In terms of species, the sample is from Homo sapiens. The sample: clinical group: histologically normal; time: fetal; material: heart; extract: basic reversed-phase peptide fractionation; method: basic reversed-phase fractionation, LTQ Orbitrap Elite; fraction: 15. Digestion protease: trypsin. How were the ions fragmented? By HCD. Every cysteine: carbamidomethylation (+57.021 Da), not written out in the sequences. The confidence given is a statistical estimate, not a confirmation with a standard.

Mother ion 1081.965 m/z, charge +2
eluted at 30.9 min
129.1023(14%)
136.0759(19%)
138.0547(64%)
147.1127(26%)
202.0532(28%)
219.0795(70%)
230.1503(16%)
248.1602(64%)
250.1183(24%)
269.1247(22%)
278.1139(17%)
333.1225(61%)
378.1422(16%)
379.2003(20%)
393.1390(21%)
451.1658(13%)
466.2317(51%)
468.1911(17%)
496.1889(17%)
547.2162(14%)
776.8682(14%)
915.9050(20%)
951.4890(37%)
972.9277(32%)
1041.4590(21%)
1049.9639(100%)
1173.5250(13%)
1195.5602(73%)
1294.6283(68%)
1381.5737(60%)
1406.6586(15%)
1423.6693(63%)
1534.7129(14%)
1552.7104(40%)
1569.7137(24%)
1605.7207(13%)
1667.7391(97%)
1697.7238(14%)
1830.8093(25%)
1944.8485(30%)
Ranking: {"AM(ox)NYDEEVDETREVSMTK": "99%"}
Modifications: oxidation on M2
Elemental formula: C87H139N23O37S2
Bond coverage: 12 of 17
From protein: Titin (TTN, Q8WZ42)
Observed mass: 2161.915 Da
Fragment assignments:
129.1023(14%) <y1-H2O>
136.0759(19%) <imm Y>
138.0547(64%) <unassigned>
147.1127(26%) <y1>
202.0532(28%) <unassigned>
219.0795(70%) <b2>
230.1503(16%) <y2-H2O>
248.1602(64%) <y2>
250.1183(24%) <internal NY-CO>
269.1247(22%) <b3-CH4SO>
278.1139(17%) <internal NY>
333.1225(61%) <b3>
378.1422(16%) <unassigned>
379.2003(20%) <y3>
393.1390(21%) <internal NYD>
451.1658(13%) <unassigned>
466.2317(51%) <y4>
468.1911(17%) <a4>
496.1889(17%) <b4>
547.2162(14%) <b5-CH4SO>
776.8682(14%) <y13²⁺>
915.9050(20%) <y15²⁺>
951.4890(37%) <y8>
972.9277(32%) <y16²⁺>
1041.4590(21%) <unassigned>
1049.9639(100%) <precursor-CH4SO²⁺>
1173.5250(13%) <unassigned>
1195.5602(73%) <y10>
1294.6283(68%) <y11>
1381.5737(60%) <unassigned>
1406.6586(15%) <unassigned>
1423.6693(63%) <y12>
1534.7129(14%) <y13-H2O>
1552.7104(40%) <y13>
1569.7137(24%) <unassigned>
1605.7207(13%) <unassigned>
1667.7391(97%) <y14>
1697.7238(14%) <unassigned>
1830.8093(25%) <y15>
1944.8485(30%) <y16>